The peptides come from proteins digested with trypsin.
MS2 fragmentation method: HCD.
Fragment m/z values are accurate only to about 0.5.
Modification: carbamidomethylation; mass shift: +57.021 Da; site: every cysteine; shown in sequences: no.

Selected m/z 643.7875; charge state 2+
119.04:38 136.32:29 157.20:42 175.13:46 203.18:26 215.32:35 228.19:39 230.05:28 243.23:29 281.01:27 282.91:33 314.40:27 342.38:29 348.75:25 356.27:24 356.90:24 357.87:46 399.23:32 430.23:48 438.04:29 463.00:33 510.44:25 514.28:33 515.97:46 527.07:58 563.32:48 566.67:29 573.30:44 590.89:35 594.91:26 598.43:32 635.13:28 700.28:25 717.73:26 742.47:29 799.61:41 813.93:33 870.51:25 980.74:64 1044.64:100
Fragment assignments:
175.13  y1 +R
700.28  y5
1044.64  y9
243.23  b2 +IE
157.20  y1-H2O
215.32  a2
635.13  parent-H2O^2
136.32  imm Y
Candidate peptides:
* IEGDTAYNTM[+15.9949]R	0.90
Elemental formula: C52H83N15O21S; Monoisotopic mass: 1285.5609 Da; Error: -0.3 ppm; Bond coverage: 3 of 10; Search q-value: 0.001; Neutral mass: 1285.560 Da; Residues the ladder does not order: I1-E2, G3-A6, Y7-M10